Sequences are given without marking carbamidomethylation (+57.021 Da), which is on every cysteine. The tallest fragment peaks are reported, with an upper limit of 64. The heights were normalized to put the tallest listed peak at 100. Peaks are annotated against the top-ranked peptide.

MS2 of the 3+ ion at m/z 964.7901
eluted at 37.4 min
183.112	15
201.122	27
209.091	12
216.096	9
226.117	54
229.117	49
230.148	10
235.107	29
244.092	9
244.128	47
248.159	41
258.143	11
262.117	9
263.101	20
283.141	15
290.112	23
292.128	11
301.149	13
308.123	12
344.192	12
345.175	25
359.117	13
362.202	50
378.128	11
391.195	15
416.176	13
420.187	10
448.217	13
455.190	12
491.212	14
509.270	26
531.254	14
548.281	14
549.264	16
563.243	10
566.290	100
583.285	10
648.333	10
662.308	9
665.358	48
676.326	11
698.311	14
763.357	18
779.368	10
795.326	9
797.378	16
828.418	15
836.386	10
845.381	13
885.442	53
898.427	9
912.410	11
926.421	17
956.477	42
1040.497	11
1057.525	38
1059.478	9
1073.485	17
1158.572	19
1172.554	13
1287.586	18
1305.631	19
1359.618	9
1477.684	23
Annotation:
- 566.290: y5
- 885.442: y8
- 362.202: y3
- 229.117: b2
- 665.358: y6
- 244.128: internal DK
- 956.477: y9
- 248.159: y2
- 1057.525: y10
- 235.107: internal DF-CO
- 201.122: a2
- 509.270: y4
- 345.175: y3-NH3
- 290.112: internal GSY-H2O
- 1477.684: y14
- 263.101: internal DF
- 1305.631: y12
- 1158.572: y11
- 1287.586: b11
- 763.357: b7
- 926.421: b8
- 1073.485: b9
- 549.264: y5-NH3
- 391.195: internal FDK
- 828.418: y7
- 548.281: y5-H2O
- 491.212: b4
- 448.217: internal FDKG
- 301.149: b5-H2O^2+
- 416.176: internal DKGD
- 1172.554: b10
- 455.190: internal GSYF
- 308.123: internal GSY
- 344.192: y3-H2O
- 1040.497: y10-NH3
- 292.128: internal AGY
- 378.128: internal DFD
- 676.326: b6
- 230.148: y2-H2O
- 420.187: internal GFNT
- 648.333: y6-NH3
- 216.096: internal NT
- 262.117: internal FN
- 898.427: a8
Match: IDFDKGSYFVDKGDFTTAGYVGFNTK (confidence 99%)
Formula: C134H190N30O42 | Bonds covered: 20 of 25 | Taxon: Flavobacterium johnsoniae | Neutral mass: 2891.348 Da

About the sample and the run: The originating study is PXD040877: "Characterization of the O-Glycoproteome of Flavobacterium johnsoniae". Sample: Flavobacterium johnsoniae UW101. Recorded for this sample: strain: UW101; material: soluble fraction; extract: SDS-PAGE gel bands, trypsin digest. Digestion protease: trypsin. The mass spectrometer was Orbitrap Fusion Lumos.